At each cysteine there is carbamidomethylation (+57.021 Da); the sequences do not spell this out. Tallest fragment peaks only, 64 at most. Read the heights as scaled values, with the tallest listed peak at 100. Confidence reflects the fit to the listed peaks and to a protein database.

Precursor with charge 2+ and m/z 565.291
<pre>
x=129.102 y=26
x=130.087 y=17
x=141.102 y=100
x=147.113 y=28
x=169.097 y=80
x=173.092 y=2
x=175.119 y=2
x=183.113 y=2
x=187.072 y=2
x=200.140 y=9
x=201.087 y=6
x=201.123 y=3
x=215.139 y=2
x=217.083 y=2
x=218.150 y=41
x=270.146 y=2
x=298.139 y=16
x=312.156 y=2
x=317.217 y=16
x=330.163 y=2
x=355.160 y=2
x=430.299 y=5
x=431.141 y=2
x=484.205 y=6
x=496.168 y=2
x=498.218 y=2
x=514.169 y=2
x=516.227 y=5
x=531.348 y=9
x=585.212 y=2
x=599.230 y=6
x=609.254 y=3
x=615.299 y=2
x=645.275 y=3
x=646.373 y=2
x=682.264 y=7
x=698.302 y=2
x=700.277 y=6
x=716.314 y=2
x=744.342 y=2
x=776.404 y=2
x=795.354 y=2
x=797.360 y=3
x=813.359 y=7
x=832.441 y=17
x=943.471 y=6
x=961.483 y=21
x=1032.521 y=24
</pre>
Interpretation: PAEGEDTLVAK
Match confidence: confident, 99%
Theoretical neutral mass: 1128.5663 Da; Backbone bonds with an ion: 10 of 10; Measured neutral mass: 1128.567 Da; Specificity: one end was not made by the enzyme; Residues the ladder does not order: none
Ions assigned: 141.10: a(2); 169.10: b(2); 218.15: y(2); 147.11: y(1); 129.10: y(1)-H2O; 1032.52: y(10); 961.48: y(9); 130.09: y(1)-NH3; 832.44: y(8); 317.22: y(3); 298.14: b(3); 200.14: y(2)-H2O; 531.35: y(5); 682.26: b(7)-H2O; 813.36: b(8); 484.21: b(5); 599.23: b(6); 700.28: b(7); 943.47: y(9)-H2O; 201.09: int. AE; 430.30: y(4); 201.12: y(2)-NH3; 173.09: int. AE-CO; 355.16: b(4); 646.37: y(6); 215.14: int. TL; 795.35: b(8)-H2O; 270.15: a(3); 312.16: int. DTL-H2O; 431.14: int. EGED; 187.07: int. EG; 217.08: int. DT; 330.16: int. DTL

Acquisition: The sample was digested using trypsin. Acquisition was done on Q Exactive.